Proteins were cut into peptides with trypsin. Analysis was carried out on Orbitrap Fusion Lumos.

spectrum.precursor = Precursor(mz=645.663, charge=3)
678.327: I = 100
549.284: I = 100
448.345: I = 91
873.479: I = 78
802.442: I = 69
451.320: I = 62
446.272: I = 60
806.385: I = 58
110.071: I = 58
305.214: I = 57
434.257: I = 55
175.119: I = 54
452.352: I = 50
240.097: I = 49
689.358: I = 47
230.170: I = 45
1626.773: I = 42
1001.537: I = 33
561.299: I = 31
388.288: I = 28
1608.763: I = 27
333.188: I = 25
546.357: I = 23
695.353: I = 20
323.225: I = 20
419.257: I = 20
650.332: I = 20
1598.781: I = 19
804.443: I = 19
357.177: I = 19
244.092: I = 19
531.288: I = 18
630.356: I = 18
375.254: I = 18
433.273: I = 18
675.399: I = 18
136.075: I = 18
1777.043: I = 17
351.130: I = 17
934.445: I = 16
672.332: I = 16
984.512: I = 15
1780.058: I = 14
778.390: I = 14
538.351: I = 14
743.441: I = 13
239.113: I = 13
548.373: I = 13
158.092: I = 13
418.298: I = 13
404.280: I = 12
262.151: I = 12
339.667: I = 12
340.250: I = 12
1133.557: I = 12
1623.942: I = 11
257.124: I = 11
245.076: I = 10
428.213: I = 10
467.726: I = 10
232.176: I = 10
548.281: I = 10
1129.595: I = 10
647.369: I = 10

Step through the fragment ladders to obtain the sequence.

The neutral mass is 1933.967 Da for the 3+ precursor at m/z 645.663.

y ions read from the C-terminal end; the starting point is water plus a proton (19.018):
y1 175.119: +156.101 = R
y2 262.151: +87.032 = S
y3 333.188: +71.037 = A
y4 446.272: +113.084 = L/I
y5 561.299: +115.027 = D
y6 689.358: +128.059 = Q
y7 802.442: +113.084 = L/I
y8 873.479: +71.037 = A
y9 1001.537: +128.058 = Q
y10 1129.595: +128.058 = Q
MH+ exceeds the last y ion by 805.38, corresponding to a gap, left open

b series, N-terminal end first, starting from the mass of a proton (1.007):
b1 434.257: +433.250 = E with the terminal +304.21
b2 549.284: +115.027 = D
b3 678.327: +129.043 = E
b4 806.385: +128.058 = Q
b5 934.445: +128.060 = Q

This spectrum was matched to [TMTpro]-EDEQQQALQDIASR, which has a computed mass of 1933.967 Da. The masses do not tell L from I, so that choice is not read from the ladders.

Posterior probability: 0.99
Ion assignments:
158.09 y1-NH3
175.12 y1
244.09 int(QD)
245.08 int(DE)
257.12 int(QQ)
262.15 y2
305.21 whole tag
333.19 y3
357.18 int(LQD)
428.21 int(ALQD)
434.26 b1
446.27 y4
549.28 b2
561.30 y5
650.33 a3
672.33 y6-NH3
678.33 b3
689.36 y6
778.39 a4
802.44 y7
806.39 b4
873.48 y8
934.45 b5
984.51 y9-NH3
1001.54 y9
1129.60 y10
Likely co-fragmented peptide: [TMTpro]-NIDDGTSDRPYSHALVAGIDR/4 at m/z 644.83, with y5 531.29, y6 630.36, b3 647.37, y7 743.44